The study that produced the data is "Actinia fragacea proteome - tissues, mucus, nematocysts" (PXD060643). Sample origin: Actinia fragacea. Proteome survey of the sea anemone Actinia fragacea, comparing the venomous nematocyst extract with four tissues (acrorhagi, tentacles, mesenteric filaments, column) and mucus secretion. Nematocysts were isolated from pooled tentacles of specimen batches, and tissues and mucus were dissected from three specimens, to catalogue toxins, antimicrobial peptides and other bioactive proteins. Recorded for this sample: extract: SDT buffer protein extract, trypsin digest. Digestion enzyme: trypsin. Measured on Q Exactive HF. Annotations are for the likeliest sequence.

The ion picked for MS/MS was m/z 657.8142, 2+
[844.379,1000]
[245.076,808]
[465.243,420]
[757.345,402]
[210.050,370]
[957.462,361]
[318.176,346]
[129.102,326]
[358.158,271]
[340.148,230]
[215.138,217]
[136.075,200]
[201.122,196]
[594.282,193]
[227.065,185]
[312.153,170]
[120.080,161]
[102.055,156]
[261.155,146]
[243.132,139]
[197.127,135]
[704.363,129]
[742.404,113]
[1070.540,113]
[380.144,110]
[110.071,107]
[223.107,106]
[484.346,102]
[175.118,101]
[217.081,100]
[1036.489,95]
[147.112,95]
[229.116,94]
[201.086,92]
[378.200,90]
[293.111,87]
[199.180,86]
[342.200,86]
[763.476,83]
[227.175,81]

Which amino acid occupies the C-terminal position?
Lysine [K].

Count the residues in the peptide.
11 amino acid residues.

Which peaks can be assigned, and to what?
844.379: y7+
245.076: b2+
465.243: y4+
757.345: y6+
957.462: y8+
318.176: y3+
129.102: y1-H2O+
358.158: b3+
340.148: b3-H2O+
136.075: immonium Y
201.122: int. LS
594.282: y5+
227.065: b2-H2O+
120.080: immonium F
102.055: a1+
261.155: y2+
1070.540: y9+
380.144: int. SYE
217.081: a2+
147.112: y1+
229.116: int. DL
293.111: int. YE
199.180: int. LL-CO
342.200: int. DLL
227.175: int. LL

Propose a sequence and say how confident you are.
1. EDLLSYEFGNK: near certain

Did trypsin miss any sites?
No, none.

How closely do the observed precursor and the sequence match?
The calculated m/z is 657.8142, so the error is -0.1 ppm.

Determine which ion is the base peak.
The annotation at m/z 844.379 is y7+, which stands for the last 7 residues (SYEFGNK), charge 1+.